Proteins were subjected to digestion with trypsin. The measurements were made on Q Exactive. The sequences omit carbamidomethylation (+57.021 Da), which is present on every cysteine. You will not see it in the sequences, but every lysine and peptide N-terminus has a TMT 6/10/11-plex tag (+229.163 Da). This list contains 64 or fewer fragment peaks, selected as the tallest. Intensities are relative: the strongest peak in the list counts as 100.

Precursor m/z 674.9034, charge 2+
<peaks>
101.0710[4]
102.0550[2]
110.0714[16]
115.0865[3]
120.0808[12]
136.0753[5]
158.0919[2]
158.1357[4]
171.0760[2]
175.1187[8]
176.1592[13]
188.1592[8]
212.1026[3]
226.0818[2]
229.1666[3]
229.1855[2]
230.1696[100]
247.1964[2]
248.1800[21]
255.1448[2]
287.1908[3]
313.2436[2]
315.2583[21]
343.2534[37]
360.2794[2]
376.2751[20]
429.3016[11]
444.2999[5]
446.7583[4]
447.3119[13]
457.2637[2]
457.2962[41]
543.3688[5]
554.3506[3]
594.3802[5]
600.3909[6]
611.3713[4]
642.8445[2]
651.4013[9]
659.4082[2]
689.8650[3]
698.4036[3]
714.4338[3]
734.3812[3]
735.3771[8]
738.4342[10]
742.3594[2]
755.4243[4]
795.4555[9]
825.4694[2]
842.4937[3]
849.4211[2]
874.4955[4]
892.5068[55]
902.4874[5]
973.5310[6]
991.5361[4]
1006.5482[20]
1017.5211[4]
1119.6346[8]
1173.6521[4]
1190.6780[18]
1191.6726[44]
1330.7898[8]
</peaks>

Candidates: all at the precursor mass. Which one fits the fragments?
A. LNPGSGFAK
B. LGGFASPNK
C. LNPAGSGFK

The answer is A, LNPGSGFAK.

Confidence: 0.99
Annotation: 230.1696 (whole tag), 892.5068 (y(7)), 457.2962 (b(2)), 343.2534 (b(1)), 315.2583 (a(1)), 1006.5482 (y(8)), 376.2751 (y(1)), 447.3119 (y(2)), 120.0808 (immonium F), 429.3016 (a(2)), 738.4342 (y(5)), 651.4013 (y(4)), 795.4555 (y(6)), 973.5310 (b(8)), 594.3802 (y(3)), 902.4874 (b(7)), 611.3713 (b(4)), 874.4955 (y(7)-H2O), 446.7583 (y(7)(2+)), 755.4243 (b(6)), 212.1026 (internal NP), 698.4036 (b(5)), 554.3506 (b(3))